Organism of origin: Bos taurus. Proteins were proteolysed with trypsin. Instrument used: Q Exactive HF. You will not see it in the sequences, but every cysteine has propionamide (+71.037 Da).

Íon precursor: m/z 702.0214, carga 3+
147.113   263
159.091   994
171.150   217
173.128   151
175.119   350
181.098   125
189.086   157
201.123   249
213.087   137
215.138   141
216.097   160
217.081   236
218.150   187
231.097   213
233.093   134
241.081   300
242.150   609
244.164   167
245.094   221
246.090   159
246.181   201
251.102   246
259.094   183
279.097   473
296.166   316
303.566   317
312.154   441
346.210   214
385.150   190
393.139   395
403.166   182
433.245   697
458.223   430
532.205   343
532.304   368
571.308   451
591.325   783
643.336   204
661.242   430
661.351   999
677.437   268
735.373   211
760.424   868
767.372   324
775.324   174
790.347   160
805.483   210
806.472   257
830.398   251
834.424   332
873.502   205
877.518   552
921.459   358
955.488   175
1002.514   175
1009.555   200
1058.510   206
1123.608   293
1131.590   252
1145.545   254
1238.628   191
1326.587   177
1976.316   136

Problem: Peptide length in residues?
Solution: Peptide length = 19 residues.

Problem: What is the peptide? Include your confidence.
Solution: DTLQLPM(ox)SAEELVEVSQAK
Confidence: 99%

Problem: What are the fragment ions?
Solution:
  147.11 y1
  189.09 a2
  201.12 y2-NH3
  217.08 b2
  218.15 y2
  312.15 b3-H2O
  346.21 y3
  403.17 int(PM(ox)SA)
  433.25 y4
  458.22 b4
  532.21 int(PM(ox)SAE)
  532.30 y5
  571.31 b5
  643.34 y6-H2O
  661.35 y6
  735.37 y14-CH4SO++
  760.42 y7
  767.37 y14++
  873.50 y8
  1131.59 y10